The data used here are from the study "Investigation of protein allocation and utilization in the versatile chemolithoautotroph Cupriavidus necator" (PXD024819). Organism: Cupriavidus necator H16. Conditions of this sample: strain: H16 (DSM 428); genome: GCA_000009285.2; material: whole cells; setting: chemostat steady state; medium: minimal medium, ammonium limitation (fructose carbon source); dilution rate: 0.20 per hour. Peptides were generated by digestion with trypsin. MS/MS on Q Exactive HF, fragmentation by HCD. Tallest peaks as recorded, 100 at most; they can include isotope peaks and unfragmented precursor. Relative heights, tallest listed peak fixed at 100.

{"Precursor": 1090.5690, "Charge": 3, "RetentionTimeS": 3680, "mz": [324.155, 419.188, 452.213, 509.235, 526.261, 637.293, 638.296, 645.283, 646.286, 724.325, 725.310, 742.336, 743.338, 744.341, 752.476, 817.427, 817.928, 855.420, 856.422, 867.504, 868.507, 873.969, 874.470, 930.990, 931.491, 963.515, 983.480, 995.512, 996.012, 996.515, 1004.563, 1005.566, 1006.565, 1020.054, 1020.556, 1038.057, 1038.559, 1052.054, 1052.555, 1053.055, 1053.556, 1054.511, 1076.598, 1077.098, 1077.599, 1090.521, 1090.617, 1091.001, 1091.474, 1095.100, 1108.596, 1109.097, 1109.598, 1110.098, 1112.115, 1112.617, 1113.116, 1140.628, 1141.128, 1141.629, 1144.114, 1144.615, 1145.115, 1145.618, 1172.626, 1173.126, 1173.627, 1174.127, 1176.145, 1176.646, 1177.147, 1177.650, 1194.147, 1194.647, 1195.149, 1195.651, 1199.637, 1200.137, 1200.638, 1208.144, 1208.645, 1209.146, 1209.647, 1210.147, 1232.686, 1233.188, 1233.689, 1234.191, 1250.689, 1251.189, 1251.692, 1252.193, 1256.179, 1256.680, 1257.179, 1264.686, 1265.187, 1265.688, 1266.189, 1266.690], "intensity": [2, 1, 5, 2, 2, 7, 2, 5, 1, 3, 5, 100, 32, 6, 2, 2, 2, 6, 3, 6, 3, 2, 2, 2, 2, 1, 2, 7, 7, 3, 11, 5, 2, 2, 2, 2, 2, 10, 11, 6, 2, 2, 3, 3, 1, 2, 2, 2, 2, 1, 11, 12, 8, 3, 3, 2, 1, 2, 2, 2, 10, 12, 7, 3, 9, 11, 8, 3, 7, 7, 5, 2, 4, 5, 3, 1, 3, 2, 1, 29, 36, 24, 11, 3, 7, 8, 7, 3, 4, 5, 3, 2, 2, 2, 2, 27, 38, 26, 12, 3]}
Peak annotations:
mz,ion
324.155,int. PPE
419.188,y4
452.213,int. PPEQ
509.235,int. PPEQG
637.293,int. PPEQGQ
638.296,int. PPEQGQ 13C
645.283,y6
646.286,y6 13C
724.325,y7-H2O
725.310,y7-NH3
742.336,y7
743.338,y7 13C
744.341,y7 13C2
752.476,b7
817.427,b16 2+
817.928,b16 2+ 13C
855.420,y8
856.422,y8 13C
867.504,b8
868.507,b8 13C
873.969,b17 2+
874.470,b17 2+ 13C
930.990,b18 2+
931.491,b18 2+ 13C
983.480,y10
995.512,b19 2+
996.012,b19 2+ 13C
996.515,b19 2+ 13C2
1004.563,b9
1005.566,b9 13C
1006.565,b9 13C2
1052.054,b20 2+
1052.555,b20 2+ 13C
1053.055,b20 2+ 13C2
1053.556,b20 2+ 13C3
1054.511,y11
1108.596,b21 2+
1109.097,b21 2+ 13C
1109.598,b21 2+ 13C2
1110.098,b21 2+ 13C3
1140.628,b11-H2O
1141.629,b11-H2O 13C
1144.114,b22 2+
1144.615,b22 2+ 13C
1145.115,b22 2+ 13C2
1145.618,b22 2+ 13C3
1172.626,b23 2+
1173.126,b23 2+ 13C
1173.627,b23 2+ 13C2
1174.127,b23 2+ 13C3
1199.637,b24-NH3 2+
1200.137,b24-NH3 2+ 13C
1200.638,b24-NH3 2+ 13C2
1208.144,b24 2+
1208.645,b24 2+ 13C
1209.146,b24 2+ 13C2
1209.647,b24 2+ 13C3
1256.179,b25-NH3 2+
1256.680,b25-NH3 2+ 13C
1257.179,b25-NH3 2+ 13C2
1264.686,b25 2+
1265.187,b25 2+ 13C
1265.688,b25 2+ 13C2
1266.189,b25 2+ 13C3
Peptide matches:
  RLQALAVDHPGGM(ox)TGLLNELLAGALPPEQGQS 0.90
Calculated mass: 3268.6874 Da | Mass error: -0.7 ppm | Bonds covered: 15 of 31